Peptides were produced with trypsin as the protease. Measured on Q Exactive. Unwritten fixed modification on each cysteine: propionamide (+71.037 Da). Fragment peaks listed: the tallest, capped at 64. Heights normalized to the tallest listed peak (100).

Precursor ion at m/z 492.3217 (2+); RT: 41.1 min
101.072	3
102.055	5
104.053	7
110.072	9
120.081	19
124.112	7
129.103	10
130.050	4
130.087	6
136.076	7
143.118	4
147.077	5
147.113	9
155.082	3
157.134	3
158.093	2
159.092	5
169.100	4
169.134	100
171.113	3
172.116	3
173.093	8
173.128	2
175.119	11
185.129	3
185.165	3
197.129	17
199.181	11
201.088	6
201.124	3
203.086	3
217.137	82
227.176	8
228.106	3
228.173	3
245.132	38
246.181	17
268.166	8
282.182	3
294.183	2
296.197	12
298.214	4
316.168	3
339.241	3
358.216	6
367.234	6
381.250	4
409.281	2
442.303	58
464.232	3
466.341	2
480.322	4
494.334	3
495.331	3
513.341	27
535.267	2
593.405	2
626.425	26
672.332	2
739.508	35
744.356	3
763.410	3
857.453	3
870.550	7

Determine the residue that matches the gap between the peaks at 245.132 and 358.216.
The step is 113.084; leucine or isoleucine (L/I) has residue mass 113.084 and matches it.

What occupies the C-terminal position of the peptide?
Lysine [K].

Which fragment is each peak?
104.053,immonium M
129.103,y1-H2O
130.087,y1-NH3
147.113,y1
157.134,internal LA-CO
169.134,internal PV-CO
185.129,internal LA
197.129,internal PV
199.181,internal LL-CO
217.137,a2
227.176,internal LL
228.173,y2-H2O
245.132,b2
246.181,y2
268.166,internal APV
282.182,internal LAP
296.197,internal PVV
298.214,internal LLA
358.216,b3
367.234,internal APVV
381.250,internal LAPV
442.303,y4
513.341,y5
626.425,y6
739.508,y7
870.550,y8

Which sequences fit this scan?
LMLLAPVVK (confidence 99%)

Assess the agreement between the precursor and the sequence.
The computed m/z is 492.3197; the error is therefore +4.0 ppm.

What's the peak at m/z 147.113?
For m/z 147.113, the assignment is y1: the last residue (K), charge 1+.